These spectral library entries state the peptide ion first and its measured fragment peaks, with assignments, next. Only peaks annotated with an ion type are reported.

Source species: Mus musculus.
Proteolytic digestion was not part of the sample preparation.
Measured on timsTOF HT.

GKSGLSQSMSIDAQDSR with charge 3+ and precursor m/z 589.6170
256.643 , 3 "b6-H2O++"
262.149 , 11 "y2"
360.149 , 2 "y3-NH3"
364.191 , 3 "b8-H2O++"
373.197 , 6 "b8++"
377.177 , 14 "y3"
387.185 , 2 "int(SIDA)"
402.694 , 2 "y7++"
426.235 , 2 "b5-NH3"
434.169 , 3 "int(SQSM)"
443.261 , 7 "b5"
447.192 , 2 "int(MSID)"
473.229 , 13 "b10-H2O++"
482.232 , 10 "b10++"
488.209 , 4 "y4-NH3"
505.239 , 24 "y4"
512.284 , 5 "b6-H2O"
530.292 , 8 "b6"
559.243 , 2 "y5-NH3"
576.276 , 40 "y5"
587.288 , 2 "b12-H2O++"
641.332 , 2 "b7-NH3"
658.353 , 9 "b7"
673.301 , 4 "y6-H2O"
674.281 , 5 "y6-NH3"
691.301 , 100 "y6"
727.376 , 10 "b8-H2O"
728.368 , 4 "b8-NH3"
745.386 , 26 "b8"
804.392 , 27 "y7"
858.412 , 4 "b9-H2O"
873.407 , 4 "y8-H2O"
876.424 , 11 "b9"
891.416 , 38 "y8"
945.446 , 11 "b10-H2O"
946.435 , 3 "b10-NH3"
963.461 , 15 "b10"
1109.500 , 2 "y10"
Match confidence: near certain, 99%

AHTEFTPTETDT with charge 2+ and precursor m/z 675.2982
209.101 , 10 "b2"
217.080 , 8 "y2-H2O"
239.113 , 3 "int(HT)"
292.139 , 4 "b3-H2O"
310.142 , 11 "int(PTE-H2O)"
318.129 , 13 "y3-H2O"
328.150 , 6 "int(PTE)"
336.142 , 6 "y3"
421.181 , 4 "b4-H2O"
429.200 , 4 "int(TPTE)"
434.200 , 3 "b8-H2O++"
439.193 , 11 "b4"
443.207 , 3 "b8++"
447.172 , 8 "y4-H2O"
465.187 , 3 "y4"
498.724 , 19 "b9-H2O++"
499.226 , 22 "b9-H2O++ 13C"
507.727 , 5 "b9++"
544.225 , 37 "int(PTETD)"
549.252 , 3 "b10-H2O++"
549.752 , 3 "b10-H2O++ 13C"
550.252 , 3 "b10-H2O++ 13C2"
558.267 , 27 "a5"
586.265 , 27 "b5"
645.276 , 22 "y6-H2O"
659.320 , 4 "a6"
663.284 , 38 "y6"
666.289 , 23 "precursor-H2O++"
669.301 , 58 "b6-H2O"
687.312 , 100 "b6"
746.314 , 4 "y7-H2O"
764.332 , 4 "y7"
867.401 , 26 "b8-H2O"
885.411 , 14 "b8"
986.458 , 3 "a9"
996.445 , 3 "b9-H2O"
1014.451 , 25 "b9"
1115.501 , 13 "b10"
Match confidence: near certain, 99%

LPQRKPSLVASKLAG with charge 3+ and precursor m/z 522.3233
323.203 , 8 "y7++"
400.257 , 16 "int(ASKL)"
404.244 , 12 "b7++"
452.280 , 9 "b8-NH3++"
471.784 , 6 "y10++"
475.287 , 6 "y5"
484.629 , 100 "y14+++"
510.321 , 41 "b9++"
516.316 , 11 "precursor-H2O+++"
545.843 , 12 "b10++"
546.326 , 41 "y6"
546.340 , 13 "b10++ 13C"
589.359 , 16 "b11++"
589.857 , 17 "b11++ 13C"
623.397 , 6 "b5"
644.898 , 14 "b12-NH3++"
645.397 , 23 "y7"
653.406 , 32 "b12++"
677.908 , 16 "y13++"
709.949 , 10 "b13++"
726.439 , 36 "y14++"
745.466 , 6 "b14++"
Match confidence: near certain, 99%